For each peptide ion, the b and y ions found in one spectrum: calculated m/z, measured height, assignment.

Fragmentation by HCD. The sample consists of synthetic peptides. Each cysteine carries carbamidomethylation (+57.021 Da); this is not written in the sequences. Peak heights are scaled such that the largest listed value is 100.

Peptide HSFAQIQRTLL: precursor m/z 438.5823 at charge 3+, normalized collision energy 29
132.10	69	y1
222.11	6	b4(2+)
225.10	32	b2
245.19	9	y2
286.13	8	b5(2+)
372.17	39	b3
443.20	50	b4
484.76	11	b8(2+)
502.33	21	y4
535.28	35	b9(2+)
571.26	46	b5
591.82	11	b10(2+)
630.39	100	y5
743.48	41	y6

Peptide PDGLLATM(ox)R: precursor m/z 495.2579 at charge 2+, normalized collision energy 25
175.12	8	y1
213.09	38	b2
270.11	27	b3
383.19	46	b4
423.20	23	y3
494.24	80	y4
496.28	29	b5
567.31	11	b6
607.32	100	y5
720.41	12	y6
777.43	50	y7
892.46	44	y8

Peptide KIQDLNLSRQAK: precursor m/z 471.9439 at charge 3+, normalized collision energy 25
147.11	7	y1
218.15	2	y2
242.19	4	b2
295.17	2	y5(2+)
299.68	1	b5(2+)
346.21	1	y3
351.72	4	y6(2+)
356.70	1	b6(2+)
370.24	2	b3
408.74	5	y7(2+)
413.25	1	b7(2+)
465.28	34	y8(2+)
485.27	16	b4
502.31	2	y4
522.79	13	y9(2+)
534.81	2	b9(2+)
586.82	88	y10(2+)
589.34	13	y5
598.36	4	b5
598.84	4	b10(2+)
634.36	16	b11(2+)
643.36	100	y11(2+)
702.43	5	y6
712.40	7	b6
816.47	3	y7
825.48	1	b7
929.55	1	y8
1044.58	3	y9

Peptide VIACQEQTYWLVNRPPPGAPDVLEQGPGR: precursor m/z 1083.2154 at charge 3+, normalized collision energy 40
175.12	58	y1
213.16	97	b2
284.20	24	b3
386.21	31	y4
514.27	44	y5
695.36	17	y14(2+)
855.47	100	y8
878.96	24	y17(2+)
985.03	20	y19(2+)
1067.55	31	y10
1078.07	29	y20(2+)
1159.61	19	y21(2+)
1292.66	32	y13
1389.71	28	y14
1486.76	63	y15

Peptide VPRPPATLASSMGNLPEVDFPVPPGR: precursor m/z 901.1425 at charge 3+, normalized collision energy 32
175.12	12	y1
197.13	8	b2
329.19	6	y3
353.23	6	b3
426.25	75	y4
452.27	7	b9(2+)
605.32	12	y11(2+)
618.37	6	b6
622.37	38	y6
633.34	5	b13(2+)
690.36	13	b14(2+)
719.42	7	b7
746.90	23	b15(2+)
747.39	18	y14(2+)
769.44	39	y7
832.50	6	b8
884.46	17	y8
903.54	14	b9
983.53	14	y9
990.57	7	b10
1040.53	6	b20(2+)
1077.61	6	b11
1112.57	5	y10
1138.59	3	b22(2+)
1209.63	100	y11
1265.67	9	b13
1322.71	6	y12
1379.71	12	b14
1492.79	16	b15